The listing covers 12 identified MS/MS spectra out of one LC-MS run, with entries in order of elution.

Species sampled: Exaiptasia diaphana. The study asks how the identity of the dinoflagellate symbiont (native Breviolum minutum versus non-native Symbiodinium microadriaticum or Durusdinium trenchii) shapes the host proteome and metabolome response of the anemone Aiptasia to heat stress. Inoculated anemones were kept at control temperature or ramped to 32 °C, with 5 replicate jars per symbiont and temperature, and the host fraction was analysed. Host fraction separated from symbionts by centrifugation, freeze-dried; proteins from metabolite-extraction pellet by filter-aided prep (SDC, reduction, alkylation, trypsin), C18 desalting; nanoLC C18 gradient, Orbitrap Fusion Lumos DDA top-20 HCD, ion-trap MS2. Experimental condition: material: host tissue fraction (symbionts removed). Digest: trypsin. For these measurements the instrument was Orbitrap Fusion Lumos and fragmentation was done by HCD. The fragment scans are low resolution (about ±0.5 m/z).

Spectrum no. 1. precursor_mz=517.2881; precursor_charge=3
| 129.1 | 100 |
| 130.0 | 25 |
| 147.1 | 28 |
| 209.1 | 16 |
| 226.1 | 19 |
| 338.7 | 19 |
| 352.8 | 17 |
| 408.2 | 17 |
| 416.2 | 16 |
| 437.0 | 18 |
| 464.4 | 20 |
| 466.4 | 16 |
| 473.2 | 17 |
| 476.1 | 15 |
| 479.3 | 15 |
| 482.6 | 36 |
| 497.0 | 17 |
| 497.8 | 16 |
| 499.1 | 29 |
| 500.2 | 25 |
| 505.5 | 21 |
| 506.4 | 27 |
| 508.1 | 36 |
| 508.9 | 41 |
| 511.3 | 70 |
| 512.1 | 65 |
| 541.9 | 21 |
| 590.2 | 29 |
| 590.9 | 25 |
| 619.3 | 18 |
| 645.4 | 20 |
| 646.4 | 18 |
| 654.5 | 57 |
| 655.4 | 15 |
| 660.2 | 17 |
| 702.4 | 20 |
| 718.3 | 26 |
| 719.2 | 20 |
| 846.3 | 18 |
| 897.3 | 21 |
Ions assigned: y(1)-H2O at 129.1; y(1) at 147.1; b(2)-NH3 at 226.1; b(6)²⁺ at 352.8; y(9)-H2O²⁺ at 464.4; b(8)²⁺ at 466.4; y(9)²⁺ at 473.2; y(5) at 505.5; precursor-H2O³⁺ at 511.3; y(10)²⁺ at 541.9; y(11)²⁺ at 590.2; y(6) at 619.3; y(12)²⁺ at 654.5; b(13)²⁺ at 702.4; y(7) or y(13)²⁺ at 718.3; y(8) at 846.3
Putative peptide: NKKPHVQVNVGSDK
How sure: near certain, 99%
Formula: C66H112N22O21
Observed mass: 1548.842 Da

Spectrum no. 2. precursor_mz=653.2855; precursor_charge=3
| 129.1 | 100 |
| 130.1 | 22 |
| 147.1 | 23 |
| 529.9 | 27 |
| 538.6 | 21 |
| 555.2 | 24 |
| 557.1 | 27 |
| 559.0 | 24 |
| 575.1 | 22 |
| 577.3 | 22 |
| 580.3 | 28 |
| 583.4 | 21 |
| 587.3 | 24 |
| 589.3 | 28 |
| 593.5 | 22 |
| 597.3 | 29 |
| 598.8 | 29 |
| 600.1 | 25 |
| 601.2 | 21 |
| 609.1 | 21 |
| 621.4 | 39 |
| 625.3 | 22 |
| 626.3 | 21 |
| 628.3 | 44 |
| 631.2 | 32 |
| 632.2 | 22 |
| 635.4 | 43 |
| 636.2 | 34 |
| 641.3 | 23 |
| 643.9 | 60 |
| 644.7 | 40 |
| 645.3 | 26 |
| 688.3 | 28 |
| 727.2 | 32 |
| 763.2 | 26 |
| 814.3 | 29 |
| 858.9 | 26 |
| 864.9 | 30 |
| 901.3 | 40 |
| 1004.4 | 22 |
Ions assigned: y(1)-H2O at 129.1; y(1) at 147.1; y(5) at 557.1; y(11)²⁺ at 559.0; y(6) at 628.3; y(7) at 727.2; y(8) at 814.3; y(16)²⁺ at 864.9; y(9) at 901.3
Putative peptide: TKC(+57.02)AGYC(+57.02)DTSSVATHGDK
How sure: very likely, 90%
Formula: C78H124N24O31S2
Observed mass: 1956.835 Da

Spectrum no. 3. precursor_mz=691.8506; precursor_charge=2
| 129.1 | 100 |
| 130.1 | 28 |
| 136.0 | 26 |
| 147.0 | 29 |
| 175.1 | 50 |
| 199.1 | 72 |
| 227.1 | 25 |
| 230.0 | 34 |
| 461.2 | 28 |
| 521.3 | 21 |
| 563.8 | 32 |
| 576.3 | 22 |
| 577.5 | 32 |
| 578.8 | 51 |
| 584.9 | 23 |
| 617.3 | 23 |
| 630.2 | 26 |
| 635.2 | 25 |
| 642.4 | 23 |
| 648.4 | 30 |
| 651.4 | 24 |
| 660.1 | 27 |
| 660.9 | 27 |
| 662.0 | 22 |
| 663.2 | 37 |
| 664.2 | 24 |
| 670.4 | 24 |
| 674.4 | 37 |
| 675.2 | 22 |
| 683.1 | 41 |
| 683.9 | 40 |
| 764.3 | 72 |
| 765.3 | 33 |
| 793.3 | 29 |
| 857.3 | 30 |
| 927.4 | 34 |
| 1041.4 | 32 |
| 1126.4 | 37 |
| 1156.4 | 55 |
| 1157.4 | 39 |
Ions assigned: immonium Y at 136.0; y(1) at 175.1; a(2) at 199.1; b(2) at 227.1; y(4) at 461.2; y(9)²⁺ at 521.3; y(5) at 576.3; y(10)²⁺ at 578.8; y(11)²⁺ at 635.2; y(6) at 663.2; precursor-H2O²⁺ at 683.1; y(7) at 764.3; y(7) M+1 at 765.3; y(8) at 927.4; y(9) at 1041.4; y(10) at 1156.4; y(10) M+1 at 1157.4
Putative peptide: LLDNYTSDTGKR
How sure: near certain, 99%
Formula: C58H95N17O22
Observed mass: 1381.687 Da

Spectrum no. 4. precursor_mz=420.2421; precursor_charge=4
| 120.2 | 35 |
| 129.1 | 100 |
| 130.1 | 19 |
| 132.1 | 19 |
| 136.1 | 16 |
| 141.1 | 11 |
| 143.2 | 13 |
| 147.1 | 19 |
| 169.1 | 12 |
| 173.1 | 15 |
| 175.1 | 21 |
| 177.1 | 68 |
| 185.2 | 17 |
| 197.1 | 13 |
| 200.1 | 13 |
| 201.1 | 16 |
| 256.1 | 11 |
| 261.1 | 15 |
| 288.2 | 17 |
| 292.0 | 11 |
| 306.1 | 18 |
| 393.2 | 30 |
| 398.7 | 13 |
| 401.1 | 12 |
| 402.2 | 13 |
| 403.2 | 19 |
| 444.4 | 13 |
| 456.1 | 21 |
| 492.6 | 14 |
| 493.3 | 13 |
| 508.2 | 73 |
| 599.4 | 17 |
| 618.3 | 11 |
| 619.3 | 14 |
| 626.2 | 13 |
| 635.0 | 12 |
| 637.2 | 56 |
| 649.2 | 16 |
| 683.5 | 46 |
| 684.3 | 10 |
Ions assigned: y(1)-H2O at 129.1; immonium Y at 136.1; y(1) at 147.1; b(2) at 185.2; y(10)²⁺ at 599.4; y(5) at 618.3; y(11)²⁺ at 635.0; y(12)²⁺ at 683.5
Putative peptide: LAKPASYDTIKETIK
How sure: very likely, 90%
Formula: C76H128N18O24
Observed mass: 1676.939 Da

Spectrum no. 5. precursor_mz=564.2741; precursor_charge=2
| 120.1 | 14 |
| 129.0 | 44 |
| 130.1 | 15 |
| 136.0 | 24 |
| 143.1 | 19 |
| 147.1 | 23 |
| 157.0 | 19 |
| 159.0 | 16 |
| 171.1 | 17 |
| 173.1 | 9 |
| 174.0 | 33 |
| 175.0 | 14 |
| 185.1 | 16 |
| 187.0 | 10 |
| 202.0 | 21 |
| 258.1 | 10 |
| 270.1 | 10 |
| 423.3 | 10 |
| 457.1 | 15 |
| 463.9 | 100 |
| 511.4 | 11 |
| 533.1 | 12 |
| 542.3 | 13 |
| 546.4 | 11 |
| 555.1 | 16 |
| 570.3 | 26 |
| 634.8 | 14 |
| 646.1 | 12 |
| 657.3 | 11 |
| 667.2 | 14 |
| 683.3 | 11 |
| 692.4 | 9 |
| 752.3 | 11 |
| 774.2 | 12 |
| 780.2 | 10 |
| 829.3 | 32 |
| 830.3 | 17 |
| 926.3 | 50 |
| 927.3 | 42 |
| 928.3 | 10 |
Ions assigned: immonium F at 120.1; y(1)-H2O at 129.0; immonium Y at 136.0; y(1) at 147.1; a(2) at 174.0; b(2)-NH3 at 185.1; b(2) at 202.0; y(3) at 423.3; y(8)²⁺ at 463.9; precursor-H2O²⁺ at 555.1; y(4) at 570.3; y(5) at 657.3; y(7) at 829.3; y(7) M+1 at 830.3; y(8) at 926.3
Putative peptide: NSPGDSFYIK
How sure: near certain, 99%
Formula: C51H74N12O17
Observed mass: 1126.534 Da

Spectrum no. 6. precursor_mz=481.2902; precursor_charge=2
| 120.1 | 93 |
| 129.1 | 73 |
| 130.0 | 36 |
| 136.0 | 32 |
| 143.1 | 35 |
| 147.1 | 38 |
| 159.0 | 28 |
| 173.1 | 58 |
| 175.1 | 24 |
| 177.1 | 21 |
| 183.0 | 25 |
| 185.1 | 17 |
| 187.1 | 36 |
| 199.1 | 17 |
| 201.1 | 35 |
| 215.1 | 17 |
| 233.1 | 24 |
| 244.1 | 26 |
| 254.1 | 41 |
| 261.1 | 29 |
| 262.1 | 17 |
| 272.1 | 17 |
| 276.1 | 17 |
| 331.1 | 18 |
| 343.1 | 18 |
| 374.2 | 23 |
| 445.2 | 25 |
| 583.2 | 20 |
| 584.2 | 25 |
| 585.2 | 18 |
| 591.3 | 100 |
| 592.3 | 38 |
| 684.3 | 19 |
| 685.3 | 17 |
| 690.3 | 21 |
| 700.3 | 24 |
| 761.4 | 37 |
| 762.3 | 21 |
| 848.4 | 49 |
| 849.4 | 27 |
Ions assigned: y(1)-H2O at 129.1; immonium Y at 136.0; y(1) at 147.1; a(2) at 173.1; b(2)-H2O at 183.0; b(2) at 201.1; a(3) at 244.1; b(3)-H2O at 254.1; b(3) at 272.1; y(3) at 331.1; y(5) at 591.3; y(5) M+1 at 592.3; y(6) at 690.3; y(7) at 761.4; y(7) M+1 at 762.3; y(8) at 848.4; y(8) M+1 at 849.4
Putative peptide: LSAVPYLAK
How sure: near certain, 99%
Formula: C46H76N10O12
Observed mass: 960.566 Da

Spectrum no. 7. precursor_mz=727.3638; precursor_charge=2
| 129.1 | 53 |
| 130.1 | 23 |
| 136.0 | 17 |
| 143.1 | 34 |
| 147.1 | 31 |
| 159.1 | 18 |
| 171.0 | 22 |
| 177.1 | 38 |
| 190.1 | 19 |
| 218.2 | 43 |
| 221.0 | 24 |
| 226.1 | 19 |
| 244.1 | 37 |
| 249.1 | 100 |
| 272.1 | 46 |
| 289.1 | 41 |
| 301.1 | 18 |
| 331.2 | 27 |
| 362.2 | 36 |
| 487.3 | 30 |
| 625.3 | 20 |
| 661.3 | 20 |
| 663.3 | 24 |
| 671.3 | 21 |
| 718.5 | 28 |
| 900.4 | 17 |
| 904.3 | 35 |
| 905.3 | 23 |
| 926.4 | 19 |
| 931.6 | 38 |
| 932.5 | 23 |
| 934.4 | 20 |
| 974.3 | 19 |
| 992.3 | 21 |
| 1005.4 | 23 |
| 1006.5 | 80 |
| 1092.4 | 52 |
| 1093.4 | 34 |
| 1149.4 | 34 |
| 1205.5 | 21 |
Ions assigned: y(1)-H2O at 129.1; y(1) at 147.1; y(2) at 218.2; a(2) at 221.0; b(2) at 249.1; y(3) at 331.2; b(3) at 362.2; b(6)-H2O at 661.3; precursor-H2O²⁺ at 718.5; b(9)-H2O at 992.3; y(9) at 1005.4; y(10) at 1092.4; y(10) M+1 at 1093.4; y(11) at 1205.5
Putative peptide: (-17.03)-QHLSDDETTILAK
How sure: near certain, 99%
Formula: C62H100N16O24
Observed mass: 1452.713 Da

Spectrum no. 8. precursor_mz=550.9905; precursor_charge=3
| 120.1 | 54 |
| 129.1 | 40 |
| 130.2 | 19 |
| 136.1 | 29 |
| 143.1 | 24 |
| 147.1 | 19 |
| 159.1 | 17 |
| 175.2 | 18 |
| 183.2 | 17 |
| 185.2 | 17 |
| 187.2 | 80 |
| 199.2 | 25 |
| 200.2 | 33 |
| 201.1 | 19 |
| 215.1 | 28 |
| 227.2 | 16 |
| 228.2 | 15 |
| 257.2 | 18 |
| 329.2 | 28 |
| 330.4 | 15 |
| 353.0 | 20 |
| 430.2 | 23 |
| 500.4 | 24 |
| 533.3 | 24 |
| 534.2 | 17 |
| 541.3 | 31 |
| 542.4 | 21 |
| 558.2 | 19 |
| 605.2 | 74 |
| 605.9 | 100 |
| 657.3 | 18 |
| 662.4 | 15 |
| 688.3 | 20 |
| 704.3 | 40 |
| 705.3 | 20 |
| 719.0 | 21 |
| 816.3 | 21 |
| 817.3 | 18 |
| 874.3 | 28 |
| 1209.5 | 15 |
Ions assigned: y(1) at 175.2; a(2) at 187.2; b(2) at 215.1; b(3) at 329.2; y(4) at 430.2; y(9)²⁺ at 500.4; y(5)-NH3 at 541.3; y(5) at 558.2; y(11)²⁺ at 605.2; y(6) at 657.3; b(13)²⁺ at 688.3; y(13)²⁺ at 719.0; y(11) at 1209.5
Putative peptide: TINIPLNDIVKPGTR
How sure: near certain, 99%
Formula: C73H127N21O22
Observed mass: 1649.950 Da

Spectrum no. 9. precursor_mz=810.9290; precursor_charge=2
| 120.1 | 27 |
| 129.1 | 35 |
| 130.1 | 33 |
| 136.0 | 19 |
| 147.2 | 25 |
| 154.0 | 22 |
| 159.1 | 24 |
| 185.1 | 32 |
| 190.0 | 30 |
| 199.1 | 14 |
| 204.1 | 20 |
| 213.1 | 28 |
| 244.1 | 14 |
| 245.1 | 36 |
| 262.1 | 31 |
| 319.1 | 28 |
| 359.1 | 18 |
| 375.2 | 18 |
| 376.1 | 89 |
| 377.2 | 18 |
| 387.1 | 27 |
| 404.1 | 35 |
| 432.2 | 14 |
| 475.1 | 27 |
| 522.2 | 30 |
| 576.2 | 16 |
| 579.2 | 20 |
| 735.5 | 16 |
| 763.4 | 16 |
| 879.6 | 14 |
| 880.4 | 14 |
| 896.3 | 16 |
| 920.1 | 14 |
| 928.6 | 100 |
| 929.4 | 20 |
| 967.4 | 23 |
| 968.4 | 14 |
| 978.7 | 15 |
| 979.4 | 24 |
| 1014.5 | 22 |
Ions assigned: y(1)-H2O at 129.1; immonium Y at 136.0; y(1) at 147.2; a(2) at 185.1; b(2) at 213.1; y(5)-NH3 at 522.2; y(8) at 896.3; y(9) or b(9) at 967.4
Putative peptide: LVINDVALEDAGTYK
How sure: very likely, 90%
Formula: C72H117N17O25
Observed mass: 1619.843 Da

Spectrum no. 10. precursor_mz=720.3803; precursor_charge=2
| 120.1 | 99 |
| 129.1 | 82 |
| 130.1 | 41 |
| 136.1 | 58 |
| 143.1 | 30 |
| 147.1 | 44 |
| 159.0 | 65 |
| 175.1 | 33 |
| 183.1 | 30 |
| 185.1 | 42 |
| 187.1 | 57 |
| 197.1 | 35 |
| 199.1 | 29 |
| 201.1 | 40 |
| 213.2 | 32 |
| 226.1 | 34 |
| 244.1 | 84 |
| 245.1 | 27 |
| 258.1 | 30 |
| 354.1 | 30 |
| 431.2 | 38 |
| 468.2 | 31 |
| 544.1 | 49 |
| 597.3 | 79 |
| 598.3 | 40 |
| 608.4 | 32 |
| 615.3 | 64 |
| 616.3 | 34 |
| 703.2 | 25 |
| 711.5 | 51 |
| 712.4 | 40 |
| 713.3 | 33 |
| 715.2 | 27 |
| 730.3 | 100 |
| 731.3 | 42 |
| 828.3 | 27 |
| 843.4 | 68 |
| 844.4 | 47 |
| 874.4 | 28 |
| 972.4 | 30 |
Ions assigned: y(1) at 147.1; a(2) at 197.1; b(3) at 354.1; y(3) at 431.2; b(4) at 468.2; b(5) or y(5)-H2O at 597.3; y(10)²⁺ at 608.4; y(5) at 615.3; y(5) M+1 at 616.3; precursor-H2O²⁺ at 711.5; y(6) at 730.3; y(6) M+1 at 731.3; y(7) at 843.4; y(7) M+1 at 844.4; y(8) at 972.4
Putative peptide: (-17.03)-QLENEIDALRQK
How sure: near certain, 99%
Formula: C61H102N18O22
Observed mass: 1438.746 Da

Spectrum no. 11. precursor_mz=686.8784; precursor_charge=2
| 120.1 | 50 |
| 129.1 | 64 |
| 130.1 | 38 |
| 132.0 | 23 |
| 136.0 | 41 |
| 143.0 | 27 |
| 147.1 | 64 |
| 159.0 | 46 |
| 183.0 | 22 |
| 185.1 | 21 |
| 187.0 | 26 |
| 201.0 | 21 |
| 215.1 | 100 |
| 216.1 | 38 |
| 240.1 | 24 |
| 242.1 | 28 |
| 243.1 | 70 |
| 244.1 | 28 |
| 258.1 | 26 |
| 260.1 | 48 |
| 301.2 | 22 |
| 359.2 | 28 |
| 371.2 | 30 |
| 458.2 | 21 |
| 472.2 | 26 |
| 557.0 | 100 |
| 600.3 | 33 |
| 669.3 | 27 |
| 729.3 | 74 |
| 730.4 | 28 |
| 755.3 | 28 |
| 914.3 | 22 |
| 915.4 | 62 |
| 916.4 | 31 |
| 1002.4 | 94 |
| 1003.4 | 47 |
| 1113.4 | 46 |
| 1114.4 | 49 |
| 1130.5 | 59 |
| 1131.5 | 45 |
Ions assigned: y(1) at 147.1; immonium W at 159.0; a(2) at 215.1; y(2)-H2O at 242.1; b(2) at 243.1; y(2) at 260.1; y(5)²⁺ at 301.2; y(3) at 359.2; b(3) at 371.2; b(4) or y(7)²⁺ at 458.2; y(4) at 472.2; y(5) at 600.3; y(6) at 729.3; y(6) M+1 at 730.4; b(6)-H2O at 755.3; y(7) at 915.4; y(7) M+1 at 916.4; y(8) at 1002.4; y(8) M+1 at 1003.4; b(9) at 1113.4; y(9) at 1130.5; y(9) M+1 at 1131.5
Putative peptide: LEQSWEQLVIK
How sure: near certain, 99%
Formula: C63H101N15O19
Observed mass: 1371.742 Da

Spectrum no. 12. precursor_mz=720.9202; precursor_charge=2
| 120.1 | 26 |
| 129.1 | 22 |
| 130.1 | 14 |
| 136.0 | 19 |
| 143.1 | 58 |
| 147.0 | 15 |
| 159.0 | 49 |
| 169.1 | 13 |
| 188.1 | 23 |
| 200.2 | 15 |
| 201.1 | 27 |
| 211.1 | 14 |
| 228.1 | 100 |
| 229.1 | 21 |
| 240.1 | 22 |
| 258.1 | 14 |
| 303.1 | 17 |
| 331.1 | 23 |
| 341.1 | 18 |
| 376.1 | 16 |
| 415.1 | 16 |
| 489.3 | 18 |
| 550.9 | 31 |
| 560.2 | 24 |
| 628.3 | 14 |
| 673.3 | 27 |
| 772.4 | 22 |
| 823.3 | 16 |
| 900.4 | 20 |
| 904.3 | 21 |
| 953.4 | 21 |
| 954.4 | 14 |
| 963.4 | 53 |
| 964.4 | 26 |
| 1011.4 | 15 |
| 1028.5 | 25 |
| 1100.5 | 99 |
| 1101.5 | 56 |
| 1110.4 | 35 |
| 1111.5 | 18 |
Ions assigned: y(1)-H2O at 129.1; y(1) at 147.0; a(2) at 200.2; b(2)-NH3 at 211.1; b(2) at 228.1; b(3) at 341.1; y(10)²⁺ at 550.9; y(8) at 904.3; y(10) at 1100.5; y(10) M+1 at 1101.5
Putative peptide: INIPVTEVESVLK
How sure: very likely, 90%
Formula: C65H113N15O21
Observed mass: 1439.826 Da